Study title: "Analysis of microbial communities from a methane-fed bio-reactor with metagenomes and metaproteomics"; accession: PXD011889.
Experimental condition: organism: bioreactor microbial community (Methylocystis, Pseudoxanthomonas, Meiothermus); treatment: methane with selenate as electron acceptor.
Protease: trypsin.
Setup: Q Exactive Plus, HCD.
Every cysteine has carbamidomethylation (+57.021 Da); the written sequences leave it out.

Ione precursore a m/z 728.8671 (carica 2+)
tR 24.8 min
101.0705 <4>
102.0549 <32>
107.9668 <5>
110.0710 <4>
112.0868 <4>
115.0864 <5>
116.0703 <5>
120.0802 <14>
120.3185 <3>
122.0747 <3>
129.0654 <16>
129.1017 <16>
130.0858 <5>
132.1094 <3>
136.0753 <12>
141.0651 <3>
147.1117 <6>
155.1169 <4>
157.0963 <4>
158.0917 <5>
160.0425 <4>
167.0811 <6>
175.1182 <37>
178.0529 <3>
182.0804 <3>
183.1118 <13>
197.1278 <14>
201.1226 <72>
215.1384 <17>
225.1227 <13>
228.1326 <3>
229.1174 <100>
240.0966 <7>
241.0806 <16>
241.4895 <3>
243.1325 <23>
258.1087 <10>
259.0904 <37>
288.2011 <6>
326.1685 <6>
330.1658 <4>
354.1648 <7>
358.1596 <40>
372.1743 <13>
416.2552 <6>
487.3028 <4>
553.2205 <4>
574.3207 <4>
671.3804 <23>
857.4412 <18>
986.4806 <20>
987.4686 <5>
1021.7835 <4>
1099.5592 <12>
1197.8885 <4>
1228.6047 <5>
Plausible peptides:
1. VEELEEGPSAQLR: 0.99
Mods: none | Chemical formula: C61H101N17O24 | Share of listed intensity explained: 73% | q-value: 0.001 | Residues the ladder does not order: V1-E2, E6-G7
Ion assignments: Q immonium at 101.0705 | E immonium at 102.0549 | R-NH3 immonium at 112.0868 | y1-NH3+ at 158.0917 | y1+ at 175.1182 | a2+ at 201.1226 | int(EL-CO) at 215.1384 | int(EL-H2O) at 225.1227 | b2+ at 229.1174 | int(EE-H2O) at 241.0806 | int(EL) at 243.1325 | int(EE) at 259.0904 | y2+ at 288.2011 | a3+ at 330.1658 | int(EEL-H2O) at 354.1648 | b3+ at 358.1596 | int(EEL) at 372.1743 | y3+ at 416.2552 | y4+ at 487.3028 | y5+ at 574.3207 | y6+ at 671.3804 | y8+ at 857.4412 | y9+ at 986.4806 | y10+ at 1099.5592 | y11+ at 1228.6047